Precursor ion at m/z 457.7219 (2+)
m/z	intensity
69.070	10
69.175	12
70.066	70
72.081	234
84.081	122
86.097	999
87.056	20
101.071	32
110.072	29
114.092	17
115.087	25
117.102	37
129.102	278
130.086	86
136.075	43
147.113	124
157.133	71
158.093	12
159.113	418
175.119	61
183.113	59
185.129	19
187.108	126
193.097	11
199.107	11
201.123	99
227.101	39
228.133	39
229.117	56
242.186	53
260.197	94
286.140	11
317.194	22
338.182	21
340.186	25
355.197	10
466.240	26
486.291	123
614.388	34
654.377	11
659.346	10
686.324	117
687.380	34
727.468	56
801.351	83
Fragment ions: 175.12 y1 +R, 338.18 y2 +Y, 466.24 y3 +Q, 686.32 y5 +GY, 801.35 y6 +D, 229.12 b2 +LD, 286.14 b3 +G, 158.09 y1-NH3, 201.12 a2, 86.10 imm L/I, 101.07 imm Q, 136.08 imm Y
Peptide matches:
- LDGYQYR | 99%
Mods: none
Molecular formula: C41H59N11O13
Error: -0.1 ppm
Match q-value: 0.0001
Species: Escherichia coli
Precursor neutral mass: 913.429 Da
Order not shown by the fragments: none

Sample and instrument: The sample originates from Escherichia coli. Experimental condition: run type: fraction series; material: cells; pool: peptides of all growth temperatures (37°C and 42°C); extract: high pH reversed-phase peptide fraction. Digestion enzyme: trypsin. Spectra from Q Exactive.